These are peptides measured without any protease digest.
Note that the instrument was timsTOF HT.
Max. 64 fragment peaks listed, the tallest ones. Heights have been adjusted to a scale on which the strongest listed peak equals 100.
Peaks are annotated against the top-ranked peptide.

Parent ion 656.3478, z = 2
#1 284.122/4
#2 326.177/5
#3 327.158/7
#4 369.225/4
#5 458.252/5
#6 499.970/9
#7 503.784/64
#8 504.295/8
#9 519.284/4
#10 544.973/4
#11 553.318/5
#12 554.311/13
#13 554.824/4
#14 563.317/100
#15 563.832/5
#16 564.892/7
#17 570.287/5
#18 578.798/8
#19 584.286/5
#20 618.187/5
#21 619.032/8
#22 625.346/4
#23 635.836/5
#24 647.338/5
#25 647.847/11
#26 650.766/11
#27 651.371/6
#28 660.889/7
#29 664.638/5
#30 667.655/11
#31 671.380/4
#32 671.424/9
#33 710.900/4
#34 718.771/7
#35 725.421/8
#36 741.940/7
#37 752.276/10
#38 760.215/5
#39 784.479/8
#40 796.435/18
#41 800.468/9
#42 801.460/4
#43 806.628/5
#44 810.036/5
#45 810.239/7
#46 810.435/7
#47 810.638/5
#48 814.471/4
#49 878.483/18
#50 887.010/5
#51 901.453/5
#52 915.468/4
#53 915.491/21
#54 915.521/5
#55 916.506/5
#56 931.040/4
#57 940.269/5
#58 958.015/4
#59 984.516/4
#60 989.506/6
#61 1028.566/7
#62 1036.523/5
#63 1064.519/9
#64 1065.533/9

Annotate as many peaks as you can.
m/z 671.42: y6
m/z 800.47: y7
m/z 915.49: y8
m/z 458.25: y8++
m/z 1028.57: y9
m/z 563.32: y10++
m/z 284.12: b3
m/z 1064.52: b10
m/z 554.31: y10-H2O++
m/z 647.34: precursor-H2O++
m/z 647.85: precursor-NH3++

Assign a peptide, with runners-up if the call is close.
1) GEPIDERGPIKT - 99%

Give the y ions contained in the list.
y6, y7, y8, y9 and y10.

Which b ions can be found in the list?
b3 and b10.

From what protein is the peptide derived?
ATP synthase F(1) complex catalytic subunit beta, mitochondrial (Atp5f1b, P56480), residues 149 to 160.

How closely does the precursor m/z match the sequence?
Calc. m/z 656.3488, error -1.5 ppm.